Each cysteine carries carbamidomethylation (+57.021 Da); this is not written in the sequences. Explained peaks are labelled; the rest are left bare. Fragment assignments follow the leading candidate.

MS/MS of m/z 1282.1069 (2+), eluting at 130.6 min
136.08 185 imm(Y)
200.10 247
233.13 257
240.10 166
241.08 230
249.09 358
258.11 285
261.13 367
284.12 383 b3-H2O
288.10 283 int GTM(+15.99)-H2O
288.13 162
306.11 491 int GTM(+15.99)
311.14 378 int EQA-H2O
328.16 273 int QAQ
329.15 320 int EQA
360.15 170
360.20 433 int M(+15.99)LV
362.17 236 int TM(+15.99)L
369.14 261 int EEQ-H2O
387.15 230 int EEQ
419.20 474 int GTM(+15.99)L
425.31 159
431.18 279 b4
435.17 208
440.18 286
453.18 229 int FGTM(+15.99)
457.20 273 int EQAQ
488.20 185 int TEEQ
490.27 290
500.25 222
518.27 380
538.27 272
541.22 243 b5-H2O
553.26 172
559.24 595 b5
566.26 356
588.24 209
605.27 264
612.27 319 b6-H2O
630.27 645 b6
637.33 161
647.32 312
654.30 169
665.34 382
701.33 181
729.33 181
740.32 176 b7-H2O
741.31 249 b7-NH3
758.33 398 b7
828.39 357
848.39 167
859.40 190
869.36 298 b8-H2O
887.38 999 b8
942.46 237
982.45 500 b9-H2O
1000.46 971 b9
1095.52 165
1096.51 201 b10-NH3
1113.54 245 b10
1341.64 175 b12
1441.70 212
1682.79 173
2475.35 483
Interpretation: ATEEQAQELLNNVNYFGTM(+15.99)LVY (90%)
Mods: oxidation on M19 | Monoisotopic mass: 2562.1948 Da | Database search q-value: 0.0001 | Protein: Phosphate acetyltransferase (pta, P65862) | Residues: 93-114 | Protein's organism: Staphylococcus aureus | Peptide ends: one end was not made by the enzyme | Order not fixed by the main ion series: A1-E4, V13-Y22

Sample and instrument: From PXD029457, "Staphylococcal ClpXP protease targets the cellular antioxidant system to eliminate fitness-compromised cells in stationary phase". Organism of origin: Staphylococcus aureus. The proteins had been digested by trypsin. Analysis was carried out on Orbitrap Fusion Lumos.